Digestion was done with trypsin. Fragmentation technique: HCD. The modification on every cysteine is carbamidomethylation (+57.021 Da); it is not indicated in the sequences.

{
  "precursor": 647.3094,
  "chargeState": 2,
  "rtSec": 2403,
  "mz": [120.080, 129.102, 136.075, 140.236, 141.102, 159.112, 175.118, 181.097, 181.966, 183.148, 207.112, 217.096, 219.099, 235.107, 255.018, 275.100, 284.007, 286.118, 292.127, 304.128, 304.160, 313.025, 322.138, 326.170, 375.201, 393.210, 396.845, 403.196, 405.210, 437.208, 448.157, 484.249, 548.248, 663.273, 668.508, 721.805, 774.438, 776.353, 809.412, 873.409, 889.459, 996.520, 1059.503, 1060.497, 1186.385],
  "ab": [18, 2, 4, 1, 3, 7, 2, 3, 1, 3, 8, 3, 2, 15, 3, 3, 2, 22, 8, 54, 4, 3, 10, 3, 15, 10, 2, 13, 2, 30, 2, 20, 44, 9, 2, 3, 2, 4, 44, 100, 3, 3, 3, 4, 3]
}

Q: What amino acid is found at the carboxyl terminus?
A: R, that is, arginine.

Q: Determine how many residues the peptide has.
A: Number of residues: 11.

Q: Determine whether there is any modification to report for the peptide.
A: Yes, list oxidation on M9.

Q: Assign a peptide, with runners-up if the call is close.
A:
1) FSSVPLDPM(ox)ER (confidence 0.99)

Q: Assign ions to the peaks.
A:
y1 175.118
y2 304.160
y4 548.248
y5 663.273
y6 776.353
y7 873.409
y7^2 437.208
y9 1059.503
b2 235.107
b3 322.138
y4-64 484.249
y7-64 809.412
y7-64^2 405.210
b2-18 217.096
b3-18 304.128
b4-18 403.196
a2 207.112
internal PLD 326.170
immonium F 120.080